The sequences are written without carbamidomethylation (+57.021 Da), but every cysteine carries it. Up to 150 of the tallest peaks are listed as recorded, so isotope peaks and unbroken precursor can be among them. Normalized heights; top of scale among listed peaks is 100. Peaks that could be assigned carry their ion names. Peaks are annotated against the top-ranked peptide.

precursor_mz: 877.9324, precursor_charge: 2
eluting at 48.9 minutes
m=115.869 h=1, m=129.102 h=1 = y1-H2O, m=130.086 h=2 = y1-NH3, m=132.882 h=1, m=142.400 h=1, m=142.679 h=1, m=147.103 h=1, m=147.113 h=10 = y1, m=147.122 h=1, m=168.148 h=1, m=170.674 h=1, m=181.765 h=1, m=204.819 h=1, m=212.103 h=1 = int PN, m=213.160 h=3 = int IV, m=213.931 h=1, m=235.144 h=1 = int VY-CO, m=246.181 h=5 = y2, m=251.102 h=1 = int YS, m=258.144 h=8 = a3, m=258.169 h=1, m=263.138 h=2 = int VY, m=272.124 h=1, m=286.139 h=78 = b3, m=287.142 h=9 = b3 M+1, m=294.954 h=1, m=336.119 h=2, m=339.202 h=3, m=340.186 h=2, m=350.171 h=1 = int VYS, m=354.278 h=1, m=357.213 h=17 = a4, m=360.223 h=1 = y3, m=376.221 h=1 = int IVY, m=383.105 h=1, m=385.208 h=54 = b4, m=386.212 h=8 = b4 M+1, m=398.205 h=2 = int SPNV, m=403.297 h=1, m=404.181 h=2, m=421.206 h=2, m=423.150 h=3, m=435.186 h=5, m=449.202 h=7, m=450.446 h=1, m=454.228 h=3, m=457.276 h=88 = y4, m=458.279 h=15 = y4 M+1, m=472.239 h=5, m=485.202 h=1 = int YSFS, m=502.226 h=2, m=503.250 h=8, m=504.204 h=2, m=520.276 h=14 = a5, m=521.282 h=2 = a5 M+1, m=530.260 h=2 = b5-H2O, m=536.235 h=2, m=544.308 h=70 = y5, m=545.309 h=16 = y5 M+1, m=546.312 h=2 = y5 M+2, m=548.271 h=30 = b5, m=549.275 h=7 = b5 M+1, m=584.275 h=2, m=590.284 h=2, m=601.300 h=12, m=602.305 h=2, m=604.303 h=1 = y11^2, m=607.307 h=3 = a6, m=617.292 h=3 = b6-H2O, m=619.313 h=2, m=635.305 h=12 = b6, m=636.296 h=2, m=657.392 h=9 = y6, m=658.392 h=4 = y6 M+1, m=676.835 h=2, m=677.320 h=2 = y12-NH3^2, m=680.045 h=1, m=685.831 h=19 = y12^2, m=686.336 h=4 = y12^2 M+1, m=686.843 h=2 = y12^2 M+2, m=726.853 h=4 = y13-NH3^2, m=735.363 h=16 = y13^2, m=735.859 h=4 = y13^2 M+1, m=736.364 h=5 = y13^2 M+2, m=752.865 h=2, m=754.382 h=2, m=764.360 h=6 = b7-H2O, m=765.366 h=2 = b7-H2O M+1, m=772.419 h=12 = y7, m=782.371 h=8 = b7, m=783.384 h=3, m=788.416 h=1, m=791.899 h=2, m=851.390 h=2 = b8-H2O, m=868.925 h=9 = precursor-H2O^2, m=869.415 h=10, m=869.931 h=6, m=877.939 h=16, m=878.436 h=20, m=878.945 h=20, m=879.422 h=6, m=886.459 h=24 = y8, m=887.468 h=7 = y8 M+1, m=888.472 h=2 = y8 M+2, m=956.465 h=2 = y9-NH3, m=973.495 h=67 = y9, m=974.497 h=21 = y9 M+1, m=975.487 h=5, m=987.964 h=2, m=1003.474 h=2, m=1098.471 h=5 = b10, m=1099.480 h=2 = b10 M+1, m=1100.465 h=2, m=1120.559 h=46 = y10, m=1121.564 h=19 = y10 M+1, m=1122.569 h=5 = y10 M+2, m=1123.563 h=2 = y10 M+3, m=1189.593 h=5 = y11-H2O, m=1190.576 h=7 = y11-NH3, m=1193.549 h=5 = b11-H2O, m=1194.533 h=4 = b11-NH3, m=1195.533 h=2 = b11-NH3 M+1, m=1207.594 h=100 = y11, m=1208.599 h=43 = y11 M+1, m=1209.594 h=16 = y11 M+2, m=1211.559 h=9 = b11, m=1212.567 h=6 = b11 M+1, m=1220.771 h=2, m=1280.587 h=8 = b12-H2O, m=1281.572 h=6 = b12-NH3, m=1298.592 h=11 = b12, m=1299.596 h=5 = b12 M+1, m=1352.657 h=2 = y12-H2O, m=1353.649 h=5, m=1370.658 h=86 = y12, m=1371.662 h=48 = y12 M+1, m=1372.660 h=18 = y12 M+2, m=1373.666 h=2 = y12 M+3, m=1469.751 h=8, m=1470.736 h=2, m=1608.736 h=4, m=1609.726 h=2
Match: GDIVYSFSNDISPNVK
Probability: 99%
Alternative assignments: none
Mods: none
Monoisotopic mass: 1753.8523 Da
Mass error: -1.2 ppm
Intensity explained: 85%
Cleavages seen: 13 of 15
Protein's organism: Homo sapiens
Precursor neutral mass: 1753.850 Da
Residues whose order the peaks leave open: G1-I3

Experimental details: Sample source (organism): Homo sapiens. Precursor fragmentation: HCD.